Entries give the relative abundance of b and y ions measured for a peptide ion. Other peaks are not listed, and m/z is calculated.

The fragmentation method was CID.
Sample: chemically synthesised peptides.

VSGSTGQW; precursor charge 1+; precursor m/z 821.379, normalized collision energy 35
* m/z: 617.289, i: 100, label: b7
* m/z: 635.278, i: 44, label: y6
* m/z: 491.225, i: 16, label: y4
* m/z: 333.156, i: 10, label: y2
* m/z: 578.257, i: 10, label: y5
* m/z: 390.177, i: 8, label: y3
* m/z: 722.310, i: 8, label: y7
* m/z: 432.209, i: 6, label: b5
* m/z: 489.230, i: 6, label: b6
* m/z: 331.161, i: 1, label: b4

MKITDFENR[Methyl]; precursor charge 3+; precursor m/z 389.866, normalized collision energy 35
* m/z: 518.775, i: 100, label: y8²⁺
* m/z: 432.220, i: 66, label: y3
* m/z: 303.178, i: 57, label: y2
* m/z: 290.148, i: 43, label: y4²⁺
* m/z: 433.210, i: 32, label: b7²⁺
* m/z: 368.689, i: 31, label: b6²⁺
* m/z: 589.301, i: 22, label: b5
* m/z: 295.154, i: 18, label: b5²⁺
* m/z: 579.289, i: 18, label: y4
* m/z: 454.727, i: 11, label: y7²⁺
* m/z: 189.135, i: 10, label: y1
* m/z: 260.143, i: 7, label: b2
* m/z: 373.227, i: 7, label: b3
* m/z: 474.274, i: 7, label: b4
* m/z: 347.661, i: 6, label: y5²⁺
* m/z: 736.370, i: 5, label: b6
* m/z: 216.614, i: 3, label: y3²⁺
* m/z: 694.315, i: 3, label: y5
* m/z: 187.117, i: 1, label: b3²⁺
* m/z: 237.641, i: 1, label: b4²⁺
* m/z: 490.231, i: 1, label: b8²⁺

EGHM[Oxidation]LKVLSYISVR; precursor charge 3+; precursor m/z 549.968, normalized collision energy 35
* m/z: 724.399, i: 100, label: y6
* m/z: 474.303, i: 62, label: y4
* m/z: 637.367, i: 45, label: y5
* m/z: 361.219, i: 44, label: y3
* m/z: 462.752, i: 31, label: b8²⁺
* m/z: 837.483, i: 25, label: y7
* m/z: 662.886, i: 24, label: y11²⁺
* m/z: 506.268, i: 16, label: b9²⁺
* m/z: 532.827, i: 16, label: y9²⁺
* m/z: 362.703, i: 11, label: y6²⁺
* m/z: 589.369, i: 11, label: y10²⁺
* m/z: 356.676, i: 9, label: b6²⁺
* m/z: 406.210, i: 9, label: b7²⁺
* m/z: 419.245, i: 9, label: y7²⁺
* m/z: 587.800, i: 9, label: b10²⁺
* m/z: 644.342, i: 9, label: b11²⁺
* m/z: 319.187, i: 6, label: y5²⁺
* m/z: 712.345, i: 6, label: b6
* m/z: 936.551, i: 6, label: y8
* m/z: 274.187, i: 5, label: y2
* m/z: 584.250, i: 5, label: b5
* m/z: 175.119, i: 4, label: y1
* m/z: 324.130, i: 4, label: b3
* m/z: 468.779, i: 4, label: y8²⁺
* m/z: 731.416, i: 4, label: y12²⁺
* m/z: 811.413, i: 4, label: b7
* m/z: 924.497, i: 4, label: b8
* m/z: 471.166, i: 2, label: b4
* m/z: 687.858, i: 2, label: b12²⁺
* m/z: 737.392, i: 1, label: b13²⁺

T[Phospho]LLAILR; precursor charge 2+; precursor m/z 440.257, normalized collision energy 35
* m/z: 472.324, i: 100, label: y4
* m/z: 408.189, i: 83, label: b3
* m/z: 585.408, i: 48, label: y5
* m/z: 288.203, i: 45, label: y2
* m/z: 401.287, i: 32, label: y3
* m/z: 592.311, i: 32, label: b5
* m/z: 479.227, i: 19, label: b4
* m/z: 295.105, i: 16, label: b2
* m/z: 175.119, i: 6, label: y1
* m/z: 705.395, i: 6, label: b6
* m/z: 698.492, i: 4, label: y6
* m/z: 293.208, i: 2, label: y5²⁺
* m/z: 349.750, i: 2, label: y6²⁺

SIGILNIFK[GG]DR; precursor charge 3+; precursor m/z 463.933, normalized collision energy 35
* m/z: 595.338, i: 100, label: y9²⁺
* m/z: 510.285, i: 7, label: y7²⁺
* m/z: 201.123, i: 6, label: b2
* m/z: 679.352, i: 3, label: y4
* m/z: 532.284, i: 1, label: y3

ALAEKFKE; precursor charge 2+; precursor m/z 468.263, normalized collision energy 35
* m/z: 751.398, i: 100, label: y6
* m/z: 376.203, i: 70, label: y6²⁺
* m/z: 432.745, i: 36, label: y7²⁺
* m/z: 185.128, i: 30, label: b2
* m/z: 680.361, i: 22, label: y5
* m/z: 551.319, i: 17, label: y4
* m/z: 788.466, i: 17, label: b7
* m/z: 423.224, i: 11, label: y3
* m/z: 660.372, i: 11, label: b6
* m/z: 256.166, i: 8, label: b3
* m/z: 276.155, i: 8, label: y2
* m/z: 148.060, i: 7, label: y1
* m/z: 385.208, i: 7, label: b4
* m/z: 394.737, i: 4, label: b7²⁺
* m/z: 513.303, i: 4, label: b5
* m/z: 864.483, i: 1, label: y7

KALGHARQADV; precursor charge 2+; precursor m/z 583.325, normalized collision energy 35
* m/z: 524.786, i: 100, label: b10²⁺
* m/z: 519.278, i: 25, label: y10²⁺
* m/z: 853.427, i: 20, label: y8
* m/z: 659.347, i: 16, label: y6
* m/z: 467.272, i: 14, label: b9²⁺
* m/z: 966.512, i: 13, label: y9
* m/z: 483.759, i: 12, label: y9²⁺
* m/z: 507.304, i: 10, label: b5
* m/z: 796.406, i: 10, label: y7
* m/z: 1037.549, i: 10, label: y10
* m/z: 432.209, i: 5, label: y4
* m/z: 398.707, i: 4, label: y7²⁺
* m/z: 427.217, i: 3, label: y8²⁺
* m/z: 734.442, i: 3, label: b7
* m/z: 313.223, i: 2, label: b3
* m/z: 588.310, i: 2, label: y5
* m/z: 862.501, i: 2, label: b8

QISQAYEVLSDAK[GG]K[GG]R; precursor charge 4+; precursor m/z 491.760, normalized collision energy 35
* m/z: 637.347, i: 100, label: y9²⁺
* m/z: 523.291, i: 87, label: y7²⁺
* m/z: 572.825, i: 71, label: y8²⁺
* m/z: 466.749, i: 69, label: y6²⁺
* m/z: 528.278, i: 48, label: b5
* m/z: 479.588, i: 33, label: y10³⁺
* m/z: 382.219, i: 21, label: y8³⁺
* m/z: 574.964, i: 18, label: y13³⁺
* m/z: 820.384, i: 17, label: b7
* m/z: 718.878, i: 14, label: y10²⁺
* m/z: 423.233, i: 11, label: y5²⁺
* m/z: 691.341, i: 11, label: b6
* m/z: 457.241, i: 10, label: b4
* m/z: 365.720, i: 7, label: y4²⁺
* m/z: 425.233, i: 7, label: y9³⁺
* m/z: 349.196, i: 6, label: y7³⁺
* m/z: 503.267, i: 5, label: y11³⁺
* m/z: 754.397, i: 5, label: y11²⁺
* m/z: 919.452, i: 5, label: b8
* m/z: 417.257, i: 3, label: y2
* m/z: 545.953, i: 2, label: y12³⁺
* m/z: 597.307, i: 2, label: b14³⁺
* m/z: 242.150, i: 1, label: b2
* m/z: 311.502, i: 1, label: y6³⁺
* m/z: 330.201, i: 1, label: y3²⁺
* m/z: 612.659, i: 1, label: y14³⁺
* m/z: 659.395, i: 1, label: y3

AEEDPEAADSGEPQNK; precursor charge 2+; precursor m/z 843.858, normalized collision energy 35
* m/z: 486.267, i: 100, label: y4
* m/z: 1201.449, i: 96, label: b12
* m/z: 1242.560, i: 78, label: y12
* m/z: 621.784, i: 53, label: y12²⁺
* m/z: 874.390, i: 47, label: y8
* m/z: 813.326, i: 42, label: b8
* m/z: 945.427, i: 42, label: y9
* m/z: 759.363, i: 34, label: y7
* m/z: 742.289, i: 32, label: b7
* m/z: 1016.464, i: 32, label: y10
* m/z: 928.353, i: 24, label: b9
* m/z: 672.331, i: 22, label: y6
* m/z: 743.818, i: 19, label: y14²⁺
* m/z: 445.157, i: 16, label: b4
* m/z: 671.252, i: 14, label: b6
* m/z: 1357.587, i: 14, label: y13
* m/z: 679.297, i: 9, label: y13²⁺
* m/z: 1015.385, i: 9, label: b10
* m/z: 808.340, i: 7, label: y15²⁺
* m/z: 615.310, i: 6, label: y5
* m/z: 1072.406, i: 6, label: b11
* m/z: 261.156, i: 5, label: y2
* m/z: 1426.560, i: 5, label: b14
* m/z: 1486.629, i: 5, label: y14
* m/z: 1540.603, i: 5, label: b15
* m/z: 1145.507, i: 4, label: y11
* m/z: 330.130, i: 3, label: b3
* m/z: 542.209, i: 3, label: b5
* m/z: 573.257, i: 1, label: y11²⁺

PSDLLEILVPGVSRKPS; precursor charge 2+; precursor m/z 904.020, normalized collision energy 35
* m/z: 827.473, i: 100, label: y8
* m/z: 926.542, i: 25, label: y9
* m/z: 980.566, i: 19, label: b9
* m/z: 1039.626, i: 19, label: y10
* m/z: 768.414, i: 17, label: b7
* m/z: 881.498, i: 17, label: b8
* m/z: 655.330, i: 11, label: b6
* m/z: 1152.710, i: 9, label: y11
* m/z: 851.499, i: 6, label: b16²⁺
* m/z: 1281.753, i: 6, label: y12
* m/z: 526.287, i: 5, label: b5
* m/z: 574.331, i: 5, label: y5
* m/z: 754.464, i: 5, label: y14²⁺
* m/z: 300.119, i: 3, label: b3
* m/z: 413.203, i: 3, label: b4
* m/z: 730.421, i: 3, label: y7
* m/z: 802.972, i: 3, label: b15²⁺
* m/z: 673.399, i: 2, label: y6
* m/z: 697.922, i: 2, label: y13²⁺
* m/z: 811.977, i: 2, label: y15²⁺
* m/z: 1233.709, i: 2, label: b12
* m/z: 1394.837, i: 2, label: y13
* m/z: 738.925, i: 1, label: b14²⁺
* m/z: 855.493, i: 1, label: y16²⁺
* m/z: 1604.937, i: 1, label: b15

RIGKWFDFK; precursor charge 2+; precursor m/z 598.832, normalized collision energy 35
* m/z: 903.484, i: 100, label: b7
* m/z: 294.181, i: 49, label: y2
* m/z: 1050.552, i: 13, label: b8
* m/z: 525.780, i: 10, label: b8²⁺
* m/z: 788.457, i: 8, label: b6
* m/z: 452.245, i: 6, label: b7²⁺
* m/z: 455.309, i: 6, label: b4
* m/z: 409.208, i: 4, label: y3
* m/z: 556.277, i: 4, label: y4
* m/z: 641.388, i: 4, label: b5
* m/z: 742.356, i: 4, label: y5
* m/z: 394.732, i: 2, label: b6²⁺
* m/z: 1040.556, i: 1, label: y8

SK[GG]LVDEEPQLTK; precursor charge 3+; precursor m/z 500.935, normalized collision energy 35
* m/z: 586.356, i: 100, label: y5
* m/z: 458.225, i: 75, label: b7²⁺
* m/z: 293.682, i: 57, label: y5²⁺
* m/z: 542.330, i: 17, label: b4
* m/z: 915.442, i: 15, label: b7
* m/z: 489.303, i: 13, label: y4
* m/z: 657.357, i: 12, label: b5
* m/z: 480.238, i: 11, label: y8²⁺
* m/z: 786.399, i: 10, label: b6
* m/z: 393.703, i: 9, label: b6²⁺
* m/z: 715.398, i: 9, label: y6
* m/z: 330.177, i: 8, label: b2
* m/z: 627.322, i: 8, label: b10²⁺
* m/z: 443.261, i: 7, label: b3
* m/z: 677.846, i: 7, label: b11²⁺
* m/z: 248.160, i: 6, label: y2
* m/z: 361.245, i: 5, label: y3
* m/z: 422.724, i: 5, label: y7²⁺
* m/z: 329.182, i: 4, label: b5²⁺
* m/z: 147.113, i: 3, label: y1
* m/z: 245.155, i: 3, label: y4²⁺
* m/z: 271.668, i: 3, label: b4²⁺
* m/z: 358.203, i: 3, label: y6²⁺
* m/z: 570.780, i: 3, label: b9²⁺
* m/z: 529.772, i: 2, label: y9²⁺
* m/z: 844.441, i: 2, label: y7
* m/z: 959.468, i: 2, label: y8